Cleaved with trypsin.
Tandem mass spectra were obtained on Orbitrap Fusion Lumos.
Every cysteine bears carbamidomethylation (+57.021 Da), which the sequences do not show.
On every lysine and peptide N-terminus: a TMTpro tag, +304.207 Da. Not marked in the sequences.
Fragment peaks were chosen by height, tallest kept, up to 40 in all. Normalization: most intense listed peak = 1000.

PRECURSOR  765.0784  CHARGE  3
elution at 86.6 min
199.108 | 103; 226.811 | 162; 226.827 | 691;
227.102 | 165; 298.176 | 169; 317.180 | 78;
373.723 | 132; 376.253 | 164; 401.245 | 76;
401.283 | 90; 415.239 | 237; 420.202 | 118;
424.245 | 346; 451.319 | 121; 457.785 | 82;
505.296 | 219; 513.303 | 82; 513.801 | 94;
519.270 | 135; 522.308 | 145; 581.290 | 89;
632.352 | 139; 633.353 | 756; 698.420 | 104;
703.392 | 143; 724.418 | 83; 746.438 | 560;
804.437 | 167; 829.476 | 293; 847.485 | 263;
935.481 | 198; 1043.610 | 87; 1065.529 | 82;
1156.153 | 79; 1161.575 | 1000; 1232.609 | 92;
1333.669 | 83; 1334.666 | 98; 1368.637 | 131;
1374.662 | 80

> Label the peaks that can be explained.
420.202 is y4 | 519.270 is y5 +V | 632.352 is y6 +L | 703.392 is y7 +A | 804.437 is y8 +T | 935.481 is y9 +M | 1161.575 is y11 +PE | 581.290 is y11++ | 1232.609 is y12 +A | 1333.669 is y13 +T | 376.253 is b1 +A | 505.296 is b2 +Q[Deamidated] | 633.353 is b3 +Q | 746.438 is b4 +L | 847.485 is b5 +T | 829.476 is b5-H2O | 1043.610 is b7-H2O | 199.108 is internal PE-CO | 227.102 is internal PE | 1334.666 is y13 13C

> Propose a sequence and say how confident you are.
1. AQ[Deamidated]QLTLTAPEMTALVGGMR 0.98

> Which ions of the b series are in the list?
b1, b2, b3, b4 and b5.

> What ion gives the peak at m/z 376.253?
mz=376.253; ion=b1; description=the first residue (A), charge 1+